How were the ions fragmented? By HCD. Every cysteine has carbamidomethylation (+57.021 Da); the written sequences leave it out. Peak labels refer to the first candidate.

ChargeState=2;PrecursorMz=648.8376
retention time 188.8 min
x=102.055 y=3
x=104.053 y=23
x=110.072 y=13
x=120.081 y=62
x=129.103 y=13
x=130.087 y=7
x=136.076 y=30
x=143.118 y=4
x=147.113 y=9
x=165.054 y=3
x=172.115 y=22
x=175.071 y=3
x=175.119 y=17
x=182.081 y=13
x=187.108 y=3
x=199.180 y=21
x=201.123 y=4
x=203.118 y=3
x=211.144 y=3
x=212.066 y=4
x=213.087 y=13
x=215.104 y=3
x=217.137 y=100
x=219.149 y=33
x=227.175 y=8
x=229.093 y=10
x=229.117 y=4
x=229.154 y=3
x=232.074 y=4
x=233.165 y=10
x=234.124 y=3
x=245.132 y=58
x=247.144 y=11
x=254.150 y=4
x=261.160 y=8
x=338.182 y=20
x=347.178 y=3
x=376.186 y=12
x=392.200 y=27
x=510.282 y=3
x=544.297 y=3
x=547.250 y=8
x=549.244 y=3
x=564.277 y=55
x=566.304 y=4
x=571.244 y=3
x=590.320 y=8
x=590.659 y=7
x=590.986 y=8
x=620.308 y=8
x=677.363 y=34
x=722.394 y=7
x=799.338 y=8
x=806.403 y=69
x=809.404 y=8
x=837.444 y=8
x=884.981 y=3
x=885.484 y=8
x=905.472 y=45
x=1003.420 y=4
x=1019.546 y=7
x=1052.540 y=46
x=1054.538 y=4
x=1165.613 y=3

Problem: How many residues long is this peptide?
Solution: It has 10 residues.

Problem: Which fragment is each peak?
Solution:
y1	175.119
y2	338.182
y4	564.277
y5	677.363
y6	806.403
y7	905.472
y8	1052.540
y9	1165.613
b2	245.132
b3	392.200
b5	620.308
y4-NH3	547.250
a2	217.137
int(VE-CO)	201.123
int(IP)	211.144
int(FV-CO)	219.149
int(VE)	229.117
int(LF-CO)	233.165
int(FV)	247.144
int(LF)	261.160
int(FVE)	376.186
imm. E	102.055
imm. M	104.053
imm. F	120.081
imm. Y	136.076

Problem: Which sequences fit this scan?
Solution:
1. MLFVEIPEYR (99%)

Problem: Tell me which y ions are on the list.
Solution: y1, y2, y4, y5, y6, y7, y8 and y9.

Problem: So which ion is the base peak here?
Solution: For m/z 217.137, the assignment is a2: the first 2 residues (ML), charge 1+, minus CO.

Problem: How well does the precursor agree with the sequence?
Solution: Theory gives m/z 648.8365; the error is then +1.7 ppm.